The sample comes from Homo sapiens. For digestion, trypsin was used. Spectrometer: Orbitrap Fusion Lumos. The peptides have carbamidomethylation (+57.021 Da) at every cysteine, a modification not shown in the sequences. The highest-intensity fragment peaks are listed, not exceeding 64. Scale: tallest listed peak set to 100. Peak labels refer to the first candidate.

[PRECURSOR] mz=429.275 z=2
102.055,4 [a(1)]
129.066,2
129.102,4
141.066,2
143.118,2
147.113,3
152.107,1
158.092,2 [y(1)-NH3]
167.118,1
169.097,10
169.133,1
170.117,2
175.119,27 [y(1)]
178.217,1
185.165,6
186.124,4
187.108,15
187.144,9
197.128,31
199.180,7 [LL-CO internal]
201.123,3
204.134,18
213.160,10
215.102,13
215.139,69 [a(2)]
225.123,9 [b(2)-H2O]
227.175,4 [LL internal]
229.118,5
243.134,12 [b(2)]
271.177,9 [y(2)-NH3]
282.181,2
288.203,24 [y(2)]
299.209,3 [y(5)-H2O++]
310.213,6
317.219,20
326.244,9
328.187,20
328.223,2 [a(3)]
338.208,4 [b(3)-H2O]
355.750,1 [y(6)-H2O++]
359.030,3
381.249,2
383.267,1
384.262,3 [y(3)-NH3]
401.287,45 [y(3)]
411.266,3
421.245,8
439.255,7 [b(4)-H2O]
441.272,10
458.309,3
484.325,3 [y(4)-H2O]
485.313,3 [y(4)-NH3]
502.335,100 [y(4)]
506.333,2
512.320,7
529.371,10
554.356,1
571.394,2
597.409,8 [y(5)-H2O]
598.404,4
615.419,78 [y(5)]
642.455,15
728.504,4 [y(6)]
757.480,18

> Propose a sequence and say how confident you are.
1. ELLTLIR, probability 0.98

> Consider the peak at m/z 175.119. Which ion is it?
The peak at m/z 175.119 belongs to y(1), i.e. the last residue (R), charge 1+.

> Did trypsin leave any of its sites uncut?
None present.

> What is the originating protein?
Peroxisomal acyl-coenzyme A oxidase 1 (ACOX1, Q15067), residues 594 to 600 (shared; other genes: 1).